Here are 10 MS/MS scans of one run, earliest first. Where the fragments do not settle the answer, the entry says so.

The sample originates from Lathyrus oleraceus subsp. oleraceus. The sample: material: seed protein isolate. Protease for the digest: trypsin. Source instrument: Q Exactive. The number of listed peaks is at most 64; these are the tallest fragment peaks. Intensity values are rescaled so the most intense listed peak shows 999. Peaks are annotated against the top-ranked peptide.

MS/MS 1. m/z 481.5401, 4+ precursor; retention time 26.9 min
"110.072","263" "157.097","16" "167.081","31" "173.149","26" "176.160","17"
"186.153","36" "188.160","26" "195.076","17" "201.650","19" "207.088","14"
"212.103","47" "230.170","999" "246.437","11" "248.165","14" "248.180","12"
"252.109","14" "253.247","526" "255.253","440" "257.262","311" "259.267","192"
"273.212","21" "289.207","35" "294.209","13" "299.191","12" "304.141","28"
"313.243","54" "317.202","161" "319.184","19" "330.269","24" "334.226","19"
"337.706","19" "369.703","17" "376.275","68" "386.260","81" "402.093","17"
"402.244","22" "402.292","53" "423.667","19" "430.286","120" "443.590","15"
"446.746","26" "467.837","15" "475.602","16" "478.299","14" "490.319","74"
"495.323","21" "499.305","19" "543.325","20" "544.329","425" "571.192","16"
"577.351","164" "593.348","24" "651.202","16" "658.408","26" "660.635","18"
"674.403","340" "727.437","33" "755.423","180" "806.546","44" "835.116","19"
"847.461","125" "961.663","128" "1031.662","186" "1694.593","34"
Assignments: 376.28 = y1 +K(tmt), 490.32 = y2 +N, 577.35 = y3 +S, 674.40 = y4 +P, 337.71 = y4^2, 1031.66 = y5 +K(tmt), 317.20 = b1 +(tmt)-S, 430.29 = b2 +I, 544.33 = b3 +N, 755.42 = b5 +PN, 446.75 = b6^2 +H, 289.21 = a1, 402.29 = a2, 110.07 = imm. H, 230.17 = whole tag
Likeliest peptide: (tmt)-SINPNHK(tmt)PSNK(tmt), 0.99
Formula: C76[13C]12H146N21[15N]3O23
Explained intensity: 53%
Backbone bonds with an ion: 9 of 10
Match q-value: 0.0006
Observed mass: 1922.131 Da
Specificity: one end was not made by the enzyme

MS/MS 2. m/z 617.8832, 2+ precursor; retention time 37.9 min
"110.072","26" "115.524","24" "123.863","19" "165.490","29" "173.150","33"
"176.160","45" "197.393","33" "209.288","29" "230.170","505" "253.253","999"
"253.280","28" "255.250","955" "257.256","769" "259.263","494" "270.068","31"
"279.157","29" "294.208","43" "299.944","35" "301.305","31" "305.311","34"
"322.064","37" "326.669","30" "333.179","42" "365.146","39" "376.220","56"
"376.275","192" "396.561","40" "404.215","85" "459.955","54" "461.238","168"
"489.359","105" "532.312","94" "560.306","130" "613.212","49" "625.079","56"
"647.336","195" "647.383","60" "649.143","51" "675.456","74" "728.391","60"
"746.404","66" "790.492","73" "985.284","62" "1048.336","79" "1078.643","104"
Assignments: 376.28 = y1 +K[+229.1629], 489.36 = y2 +L, 675.46 = y4 +SV, 333.18 = b1 +[+229.1629]-C, 404.22 = b2 +A, 461.24 = b3 +G, 560.31 = b4 +V, 647.34 = b5 +S, 746.40 = b6 +V, 728.39 = b6-18, 376.22 = a2, 532.31 = a4, 230.17 = whole tag
Likeliest peptide: [+229.1629]-CAGVSVLK[+229.1629], 0.90
Observed mass: 1233.752 Da

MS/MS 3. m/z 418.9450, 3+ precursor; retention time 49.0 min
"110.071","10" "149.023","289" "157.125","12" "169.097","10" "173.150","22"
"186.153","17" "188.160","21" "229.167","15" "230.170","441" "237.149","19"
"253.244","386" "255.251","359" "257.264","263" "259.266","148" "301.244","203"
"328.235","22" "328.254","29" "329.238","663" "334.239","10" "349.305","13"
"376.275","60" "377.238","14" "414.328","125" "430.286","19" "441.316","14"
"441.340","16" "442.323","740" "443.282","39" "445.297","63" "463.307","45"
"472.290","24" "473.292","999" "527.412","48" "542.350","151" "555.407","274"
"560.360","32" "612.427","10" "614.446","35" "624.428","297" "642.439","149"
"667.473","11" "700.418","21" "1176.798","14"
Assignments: none made
Likeliest peptide: no confident match
Observed mass: 1253.813 Da

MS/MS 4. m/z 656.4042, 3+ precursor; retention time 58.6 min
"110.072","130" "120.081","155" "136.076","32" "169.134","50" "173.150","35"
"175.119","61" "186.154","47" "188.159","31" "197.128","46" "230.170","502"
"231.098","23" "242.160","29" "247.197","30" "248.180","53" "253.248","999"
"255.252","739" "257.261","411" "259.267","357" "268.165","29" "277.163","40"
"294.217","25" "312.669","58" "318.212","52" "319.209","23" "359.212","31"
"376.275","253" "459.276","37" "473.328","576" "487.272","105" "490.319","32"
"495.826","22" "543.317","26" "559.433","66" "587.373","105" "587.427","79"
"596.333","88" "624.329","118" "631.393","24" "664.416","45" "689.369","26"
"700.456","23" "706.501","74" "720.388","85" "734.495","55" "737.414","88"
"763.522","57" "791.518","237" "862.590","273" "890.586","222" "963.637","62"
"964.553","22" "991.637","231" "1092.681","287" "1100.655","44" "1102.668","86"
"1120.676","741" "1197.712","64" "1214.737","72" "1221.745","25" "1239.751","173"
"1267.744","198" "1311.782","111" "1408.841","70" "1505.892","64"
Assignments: none made
Likeliest peptide: unknown
Observed mass: 1966.191 Da

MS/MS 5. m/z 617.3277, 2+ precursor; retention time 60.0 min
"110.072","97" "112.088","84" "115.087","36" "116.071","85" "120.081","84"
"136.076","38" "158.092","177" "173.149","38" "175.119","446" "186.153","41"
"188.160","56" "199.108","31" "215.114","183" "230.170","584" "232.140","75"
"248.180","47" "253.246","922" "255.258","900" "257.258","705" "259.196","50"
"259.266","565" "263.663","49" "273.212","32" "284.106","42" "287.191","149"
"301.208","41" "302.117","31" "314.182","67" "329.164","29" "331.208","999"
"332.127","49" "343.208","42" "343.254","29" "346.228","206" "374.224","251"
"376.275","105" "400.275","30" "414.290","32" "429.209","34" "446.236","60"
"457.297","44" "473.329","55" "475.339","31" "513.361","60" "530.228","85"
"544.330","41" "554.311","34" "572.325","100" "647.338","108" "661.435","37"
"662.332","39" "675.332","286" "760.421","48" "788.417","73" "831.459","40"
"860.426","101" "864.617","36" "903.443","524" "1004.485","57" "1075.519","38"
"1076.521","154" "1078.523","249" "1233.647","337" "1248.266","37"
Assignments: 175.12 = y1 +R, 232.14 = y2 +G, 331.21 = y3 +V, 446.24 = y4 +D, 662.33 = y6 +CL, 860.43 = y8 +PT, 287.19 = b1 +[+229.1629]-G, 374.22 = b2 +S, 572.33 = b4 +PT, 675.33 = b5 +C, 788.42 = b6 +L, 903.44 = b7 +D, 158.09 = y1-17, 215.11 = y2-17, 314.18 = y3-17, 429.21 = y4-17, 554.31 = b4-18, 259.20 = a1, 346.23 = a2, 544.33 = a4, 647.34 = a5, 760.42 = a6, 1233.65 = prec, 284.11 = int. PTC-18, 302.12 = int. PTC, 332.13 = int. CLD, 530.23 = int. PTCLD, 112.09 = imm. R-17, 230.17 = whole tag
Likeliest peptide: [+229.1629]-GSPTCLDVGR, 0.90
Observed mass: 1232.641 Da

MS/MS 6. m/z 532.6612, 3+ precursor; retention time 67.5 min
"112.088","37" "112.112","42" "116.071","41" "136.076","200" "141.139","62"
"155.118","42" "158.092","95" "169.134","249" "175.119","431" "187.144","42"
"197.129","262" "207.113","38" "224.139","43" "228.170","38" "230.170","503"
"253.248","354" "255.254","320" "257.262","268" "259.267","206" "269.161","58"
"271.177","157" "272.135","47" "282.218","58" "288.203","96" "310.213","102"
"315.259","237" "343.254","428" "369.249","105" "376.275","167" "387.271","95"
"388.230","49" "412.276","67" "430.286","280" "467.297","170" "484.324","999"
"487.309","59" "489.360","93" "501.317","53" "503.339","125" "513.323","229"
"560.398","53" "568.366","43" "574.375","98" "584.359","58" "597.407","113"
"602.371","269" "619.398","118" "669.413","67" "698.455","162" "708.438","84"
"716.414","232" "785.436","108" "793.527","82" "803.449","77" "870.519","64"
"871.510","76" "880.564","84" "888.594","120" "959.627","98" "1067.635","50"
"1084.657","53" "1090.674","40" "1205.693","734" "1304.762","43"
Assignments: 175.12 = y1 +R, 288.20 = y2 +L, 387.27 = y3 +V, 484.32 = y4 +P, 597.41 = y5 +L, 698.46 = y6 +T, 880.56 = y8 +S(-h2o)L, 343.25 = b1 +(tmt)-I, 430.29 = b2 +S, 602.37 = b4 +TA, 716.41 = b5 +N, 785.44 = b6 +S(-h2o), 158.09 = y1-17, 271.18 = y2-17, 467.30 = y4-17, 793.53 = y7-18, 412.28 = b2-18, 513.32 = b3-18, 584.36 = b4-18, 315.26 = a1, 503.34 = a3, 574.38 = a4, 169.13 = int. PV-28, 197.13 = int. PV, 310.21 = int. LPV, 112.09 = imm. R-17, 230.17 = whole tag
Likeliest peptide: (tmt)-ISTANS(-h2o)LTLPVLR, 0.40; or (tmt)-ISTANSLT(-h2o)LPVLR, 0.20
Observed mass: 1594.962 Da

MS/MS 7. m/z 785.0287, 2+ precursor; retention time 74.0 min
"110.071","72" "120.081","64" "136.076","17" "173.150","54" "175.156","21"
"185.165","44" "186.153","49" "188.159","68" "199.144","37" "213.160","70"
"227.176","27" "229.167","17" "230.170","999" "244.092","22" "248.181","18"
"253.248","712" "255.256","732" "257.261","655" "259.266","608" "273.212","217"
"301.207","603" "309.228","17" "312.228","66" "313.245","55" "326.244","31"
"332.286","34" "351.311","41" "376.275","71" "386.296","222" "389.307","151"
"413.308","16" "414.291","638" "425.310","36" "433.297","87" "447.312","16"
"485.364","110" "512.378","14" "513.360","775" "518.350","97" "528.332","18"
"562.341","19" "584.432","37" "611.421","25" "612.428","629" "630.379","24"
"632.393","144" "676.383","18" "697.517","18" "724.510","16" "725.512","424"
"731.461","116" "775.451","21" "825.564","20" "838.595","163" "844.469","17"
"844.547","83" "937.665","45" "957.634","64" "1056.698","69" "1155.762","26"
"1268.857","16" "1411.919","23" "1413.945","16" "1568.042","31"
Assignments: none made
Likeliest peptide: no peptide assigned
Observed mass: 1568.043 Da

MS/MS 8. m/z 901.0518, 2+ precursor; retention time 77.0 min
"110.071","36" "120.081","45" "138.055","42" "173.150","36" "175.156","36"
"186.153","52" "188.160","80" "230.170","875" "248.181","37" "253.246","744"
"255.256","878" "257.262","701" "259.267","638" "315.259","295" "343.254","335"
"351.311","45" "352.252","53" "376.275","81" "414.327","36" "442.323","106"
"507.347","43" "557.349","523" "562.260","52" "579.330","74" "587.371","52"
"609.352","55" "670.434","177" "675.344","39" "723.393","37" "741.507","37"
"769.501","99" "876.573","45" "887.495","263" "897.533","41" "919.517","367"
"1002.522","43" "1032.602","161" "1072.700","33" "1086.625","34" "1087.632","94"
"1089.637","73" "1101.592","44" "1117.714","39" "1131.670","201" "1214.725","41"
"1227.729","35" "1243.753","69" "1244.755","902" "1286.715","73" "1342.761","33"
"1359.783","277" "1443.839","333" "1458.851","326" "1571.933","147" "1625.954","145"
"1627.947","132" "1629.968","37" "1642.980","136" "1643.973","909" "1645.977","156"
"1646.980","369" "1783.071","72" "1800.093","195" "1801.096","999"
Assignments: none made
Likeliest peptide: none found
Observed mass: 1800.089 Da

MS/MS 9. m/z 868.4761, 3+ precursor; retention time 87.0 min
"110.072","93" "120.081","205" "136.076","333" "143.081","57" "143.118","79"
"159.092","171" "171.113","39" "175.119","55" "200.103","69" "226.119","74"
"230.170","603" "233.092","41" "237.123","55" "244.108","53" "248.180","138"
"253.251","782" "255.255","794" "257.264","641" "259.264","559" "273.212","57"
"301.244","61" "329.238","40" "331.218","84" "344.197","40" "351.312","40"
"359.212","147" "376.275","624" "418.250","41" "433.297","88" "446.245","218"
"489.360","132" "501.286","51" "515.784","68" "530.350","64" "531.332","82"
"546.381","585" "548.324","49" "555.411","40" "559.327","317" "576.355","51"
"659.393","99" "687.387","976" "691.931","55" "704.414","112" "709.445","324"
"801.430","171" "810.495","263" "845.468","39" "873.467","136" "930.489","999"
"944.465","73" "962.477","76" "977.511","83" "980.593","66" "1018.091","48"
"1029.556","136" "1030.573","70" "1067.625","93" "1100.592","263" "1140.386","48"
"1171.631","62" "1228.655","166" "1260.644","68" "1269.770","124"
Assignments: 376.28 = y1 +K(tmt), 359.21 = b1 +(tmt)-E, 446.25 = b2 +S, 559.33 = b3 +L, 687.39 = b4 +Q, 873.47 = b5 +W, 930.49 = b6 +G, 331.22 = a1, 418.25 = a2, 531.33 = a3, 659.39 = a4, 845.47 = a5, 200.10 = int. AAG, 136.08 = imm. Y, 159.09 = imm. W, 230.17 = whole tag
Likeliest peptide: (tmt)-ESLQWGLAAGLYSGLTYGMK(tmt), 0.40
Observed mass: 2602.406 Da

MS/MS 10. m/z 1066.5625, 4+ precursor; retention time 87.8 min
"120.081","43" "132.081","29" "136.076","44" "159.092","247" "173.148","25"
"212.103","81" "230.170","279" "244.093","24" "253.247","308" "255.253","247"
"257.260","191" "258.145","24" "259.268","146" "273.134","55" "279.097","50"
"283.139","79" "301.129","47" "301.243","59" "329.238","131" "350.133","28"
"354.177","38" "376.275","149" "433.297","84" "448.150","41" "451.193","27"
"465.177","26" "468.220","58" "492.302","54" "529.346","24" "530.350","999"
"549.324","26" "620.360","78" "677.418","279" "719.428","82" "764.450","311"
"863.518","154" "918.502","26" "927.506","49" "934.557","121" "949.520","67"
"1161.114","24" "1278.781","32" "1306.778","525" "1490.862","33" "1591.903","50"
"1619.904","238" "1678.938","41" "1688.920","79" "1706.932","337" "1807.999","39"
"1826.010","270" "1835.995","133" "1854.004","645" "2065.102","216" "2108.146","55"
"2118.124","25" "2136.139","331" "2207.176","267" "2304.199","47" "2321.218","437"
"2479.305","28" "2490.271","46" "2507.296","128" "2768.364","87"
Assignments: 376.28 = y1 +K(tmt), 433.30 = y2 +G, 2507.30 = y23, 764.45 = b11^2, 1854.00 = b14 +TQP, 927.51 = b14^2, 2065.10 = b17 +PGG, 2136.14 = b18 +A, 2479.31 = b22, 2490.27 = y23-17, 1836.00 = b14-18, 918.50 = b14-18^2, 2118.12 = b18-18, 212.10 = int. PGG, 283.14 = int. PGGA, 230.17 = whole tag
Likeliest peptide: (tmt)-RLAMPN(deam)TRIMITQPPGGASGQAIDVDIQATEVMHGK(tmt), 0.40; or (tmt)-RLAMPNTRIMITQ(deam)PPGGASGQAIDVDIQATEVMHGK(tmt), 0.05
Observed mass: 4262.221 Da